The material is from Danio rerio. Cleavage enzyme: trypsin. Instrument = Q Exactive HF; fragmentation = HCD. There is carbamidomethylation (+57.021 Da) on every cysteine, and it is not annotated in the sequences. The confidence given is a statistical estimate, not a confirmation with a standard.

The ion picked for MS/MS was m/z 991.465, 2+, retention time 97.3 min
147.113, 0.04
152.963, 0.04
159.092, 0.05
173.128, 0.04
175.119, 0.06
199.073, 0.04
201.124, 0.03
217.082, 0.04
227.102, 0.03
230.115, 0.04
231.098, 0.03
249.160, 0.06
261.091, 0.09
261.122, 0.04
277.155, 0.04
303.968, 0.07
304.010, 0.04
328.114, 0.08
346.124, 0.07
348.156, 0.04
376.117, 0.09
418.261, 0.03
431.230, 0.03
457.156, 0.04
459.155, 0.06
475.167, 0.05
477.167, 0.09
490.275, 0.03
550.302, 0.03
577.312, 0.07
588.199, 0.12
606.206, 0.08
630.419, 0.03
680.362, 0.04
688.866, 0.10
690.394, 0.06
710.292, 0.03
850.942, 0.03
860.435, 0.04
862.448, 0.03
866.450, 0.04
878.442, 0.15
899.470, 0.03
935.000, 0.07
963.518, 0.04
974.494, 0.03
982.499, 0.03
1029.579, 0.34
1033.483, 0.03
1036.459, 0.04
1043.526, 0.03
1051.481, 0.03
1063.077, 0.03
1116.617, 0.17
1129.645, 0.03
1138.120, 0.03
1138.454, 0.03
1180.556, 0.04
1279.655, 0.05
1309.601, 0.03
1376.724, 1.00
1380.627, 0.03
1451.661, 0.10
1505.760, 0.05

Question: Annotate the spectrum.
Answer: y1 +R = 175.12; y4 +AMI = 490.28; y5 +S = 577.31; y6 +L = 690.39; y9 +PEL = 1029.58; y10 +S = 1116.62; y11 +Y = 1279.66; y12 +P = 1376.72; y12²⁺ = 688.87; y13 +E = 1505.76; b2 +ME = 261.09; b3 +D = 376.12; b4 +T = 477.17; b5 +E = 606.21; y10-NH3²⁺ = 550.30; y12-NH3²⁺ = 680.36; b4-H2O = 459.16; b5-H2O = 588.20; internal-LS-CO = 173.13; internal-DT-H2O = 199.07; internal-LS = 201.12; internal-DT = 217.08; internal-EP = 227.10; internal-TE = 231.10; internal-PY = 261.12; internal-EDT-H2O = 328.11; internal-EDT = 346.12; internal-PYS = 348.16; internal-EDTE = 475.17

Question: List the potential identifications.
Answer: MEDTEPYSPELLSAMIR, probability 99%

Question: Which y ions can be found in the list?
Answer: y1, y4, y5, y6, y9, y10, y11, y12 and y13.

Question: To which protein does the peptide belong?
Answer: Guanine nucleotide-binding protein G(o) subunit alpha (gnao1a, F8W442), residues 114 to 130.